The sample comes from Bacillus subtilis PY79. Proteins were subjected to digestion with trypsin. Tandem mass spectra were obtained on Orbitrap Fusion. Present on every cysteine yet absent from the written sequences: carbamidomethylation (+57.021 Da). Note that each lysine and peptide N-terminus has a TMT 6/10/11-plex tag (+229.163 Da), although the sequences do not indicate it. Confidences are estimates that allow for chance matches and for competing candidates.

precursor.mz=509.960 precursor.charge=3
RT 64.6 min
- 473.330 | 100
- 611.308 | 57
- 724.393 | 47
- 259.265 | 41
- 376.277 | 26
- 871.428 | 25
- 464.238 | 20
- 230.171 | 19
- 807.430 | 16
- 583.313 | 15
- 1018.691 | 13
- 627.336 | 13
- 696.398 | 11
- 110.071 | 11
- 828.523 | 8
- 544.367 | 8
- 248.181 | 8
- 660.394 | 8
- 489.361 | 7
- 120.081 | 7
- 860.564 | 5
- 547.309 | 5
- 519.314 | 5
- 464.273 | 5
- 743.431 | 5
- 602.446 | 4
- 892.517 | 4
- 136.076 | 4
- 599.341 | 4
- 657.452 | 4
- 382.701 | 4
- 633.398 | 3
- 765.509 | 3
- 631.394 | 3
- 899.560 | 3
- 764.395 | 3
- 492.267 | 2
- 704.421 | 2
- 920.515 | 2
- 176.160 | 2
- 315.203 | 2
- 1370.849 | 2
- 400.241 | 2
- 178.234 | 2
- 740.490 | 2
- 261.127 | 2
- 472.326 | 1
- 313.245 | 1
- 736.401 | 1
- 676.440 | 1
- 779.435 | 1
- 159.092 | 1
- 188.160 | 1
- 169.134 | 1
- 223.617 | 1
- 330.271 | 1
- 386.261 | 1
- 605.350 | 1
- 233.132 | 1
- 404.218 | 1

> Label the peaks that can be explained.
- y_1+, 376.277
- y_2+, 473.330
- y_3+, 544.367
- y_4+, 657.452
- b_2+, 464.238
- b_3+, 611.308
- b_4+, 724.393
- b_5+, 871.428
- y_5-CH4SO+, 740.490
- b_2-CH4SO+, 400.241
- b_3-CH4SO+, 547.309
- b_4-CH4SO+, 660.394
- b_5-CH4SO+, 807.430
- b_6-CH4SO+, 920.515
- a_3+, 583.313
- a_4+, 696.398
- int. LM(+15.99)-CO, 233.132
- int. LM(+15.99), 261.127
- imm(F), 120.081
- intact tag, 230.171

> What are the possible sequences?
SM(+15.99)FLM(+15.99)LAPK
Assignment confidence: high, 99%
Close rivals: none in contention